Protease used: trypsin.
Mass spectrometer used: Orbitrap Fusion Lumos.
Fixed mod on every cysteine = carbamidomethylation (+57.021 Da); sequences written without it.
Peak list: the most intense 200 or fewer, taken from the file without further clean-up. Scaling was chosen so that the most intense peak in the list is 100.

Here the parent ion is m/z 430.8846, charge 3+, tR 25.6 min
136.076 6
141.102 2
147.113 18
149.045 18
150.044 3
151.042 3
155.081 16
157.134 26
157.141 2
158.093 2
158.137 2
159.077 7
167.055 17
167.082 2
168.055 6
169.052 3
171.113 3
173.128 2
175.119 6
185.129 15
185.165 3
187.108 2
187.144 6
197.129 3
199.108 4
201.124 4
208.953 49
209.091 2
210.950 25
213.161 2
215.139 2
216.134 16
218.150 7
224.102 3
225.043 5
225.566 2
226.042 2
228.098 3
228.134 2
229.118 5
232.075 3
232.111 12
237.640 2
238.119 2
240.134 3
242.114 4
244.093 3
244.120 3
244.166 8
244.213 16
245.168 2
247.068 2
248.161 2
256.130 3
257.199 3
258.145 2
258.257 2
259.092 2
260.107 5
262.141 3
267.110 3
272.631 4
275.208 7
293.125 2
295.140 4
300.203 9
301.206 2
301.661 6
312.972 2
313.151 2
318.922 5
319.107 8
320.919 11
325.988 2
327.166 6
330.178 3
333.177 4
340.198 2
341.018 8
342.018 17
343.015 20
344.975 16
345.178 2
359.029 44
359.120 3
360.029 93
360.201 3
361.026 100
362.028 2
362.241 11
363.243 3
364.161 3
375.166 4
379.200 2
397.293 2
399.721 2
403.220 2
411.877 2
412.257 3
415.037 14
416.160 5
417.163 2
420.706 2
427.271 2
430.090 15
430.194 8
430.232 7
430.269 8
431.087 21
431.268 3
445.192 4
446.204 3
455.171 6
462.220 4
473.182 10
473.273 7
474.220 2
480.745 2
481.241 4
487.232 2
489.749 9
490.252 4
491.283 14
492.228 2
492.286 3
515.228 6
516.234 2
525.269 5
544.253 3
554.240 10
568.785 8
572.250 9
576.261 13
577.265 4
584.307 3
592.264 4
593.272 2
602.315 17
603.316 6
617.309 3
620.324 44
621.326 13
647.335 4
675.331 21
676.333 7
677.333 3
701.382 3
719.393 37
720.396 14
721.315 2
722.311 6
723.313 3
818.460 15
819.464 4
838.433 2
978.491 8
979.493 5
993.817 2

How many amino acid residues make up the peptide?
Peptide length = 12 residues.

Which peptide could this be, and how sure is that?
GPSACVVEESKK, confident

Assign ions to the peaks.
m/z 147.113: y(1)
m/z 155.081: b(2)
m/z 224.102: b(3)-18
m/z 238.119: int(PSA-18)
m/z 242.114: b(3)
m/z 256.130: int(PSA)
m/z 257.199: y(2)-18
m/z 275.208: y(2)
m/z 295.140: b(4)-18
m/z 301.661: y(5)-18^2
m/z 313.151: b(4)
m/z 319.107: int(SAC)
m/z 327.166: int(ESK-18)
m/z 345.178: int(ESK)
m/z 360.201: y(6)^2
m/z 362.241: y(3)
m/z 363.243: y(3) 13C
m/z 411.877: y(11)^3
m/z 416.160: int(PSAC)
m/z 417.163: int(PSAC) 13C
m/z 445.192: int(VEES)
m/z 455.171: b(5)-18
m/z 473.182: b(5)
m/z 473.273: y(4)-18
m/z 474.220: int(EESK)
m/z 480.745: y(8)-18^2
m/z 481.241: y(8)-17^2
m/z 489.749: y(8)^2
m/z 490.252: y(8)^2 13C
m/z 491.283: y(4)
m/z 492.286: y(4) 13C
m/z 515.228: int(PSACV)
m/z 516.234: int(PSACV) 13C
m/z 525.269: y(9)^2
m/z 544.253: a(6)
m/z 554.240: b(6)-18
m/z 568.785: y(10)^2
m/z 572.250: b(6)
m/z 602.315: y(5)-18
m/z 603.316: y(5)-18 13C
m/z 617.309: y(11)^2
m/z 620.324: y(5)
m/z 621.326: y(5) 13C
m/z 701.382: y(6)-18
m/z 719.393: y(6)
m/z 720.396: y(6) 13C
m/z 818.460: y(7)
m/z 819.464: y(7) 13C
m/z 978.491: y(8)
m/z 979.493: y(8) 13C